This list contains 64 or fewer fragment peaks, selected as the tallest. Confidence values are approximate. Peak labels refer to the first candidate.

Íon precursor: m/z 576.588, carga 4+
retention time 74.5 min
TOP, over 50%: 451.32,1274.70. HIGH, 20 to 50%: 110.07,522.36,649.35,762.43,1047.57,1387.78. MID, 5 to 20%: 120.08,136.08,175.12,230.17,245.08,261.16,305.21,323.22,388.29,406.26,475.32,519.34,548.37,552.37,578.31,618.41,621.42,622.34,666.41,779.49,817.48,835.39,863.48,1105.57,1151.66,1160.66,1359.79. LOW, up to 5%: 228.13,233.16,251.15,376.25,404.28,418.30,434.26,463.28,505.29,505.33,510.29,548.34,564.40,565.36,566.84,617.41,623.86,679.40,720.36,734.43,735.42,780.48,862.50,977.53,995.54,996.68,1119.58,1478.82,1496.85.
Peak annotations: 110.07: immonium H; 228.13: int(IN); 251.15: int(LH); 305.21: whole tag; 451.32: y1; 552.37: y2; 666.41: y3; 735.42: y10-NH3 2+; 779.49: y4; 817.48: b4; 1047.57: b6; 1160.66: b7; 1274.70: b8; 1359.79: a9; 1387.78: b9
Suggested sequence: [+304.2071]-RQLDTEINLHLNTK[+304.2071]
Estimated probability: 99%
Next best: none
PTMs: a TMTpro tag on the N-terminus and a TMTpro tag on K14 | Formula: C88[13C]14H173N25[15N]4O30 | Bonds covered: 9 of 13 | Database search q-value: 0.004 | Protein match: Nucleoprotein TPR (Tpr, F6ZDS4) | Residues: 952-965 | Organism: Mus musculus | Precursor neutral mass: 2302.323 Da | Residues the ladder does not order: R1-D4, T5-E6
Another precursor seems to contribute: [+304.2071]-ESGALVDEVAK[+304.2071], 3+, precursor 576.00. Ions: 522.36: y2; 578.31: b3; 621.42: y3; 649.35: b4; 762.43: b5; 1105.57: b8

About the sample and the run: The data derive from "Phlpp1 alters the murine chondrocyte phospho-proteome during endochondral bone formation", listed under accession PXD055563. The sample material stems from Mus musculus. Recorded for this sample: material: chondrocytes; extract: total protein (unenriched); fraction: 06. Cleavage enzyme: trypsin. Spectra were acquired on Orbitrap Fusion Lumos.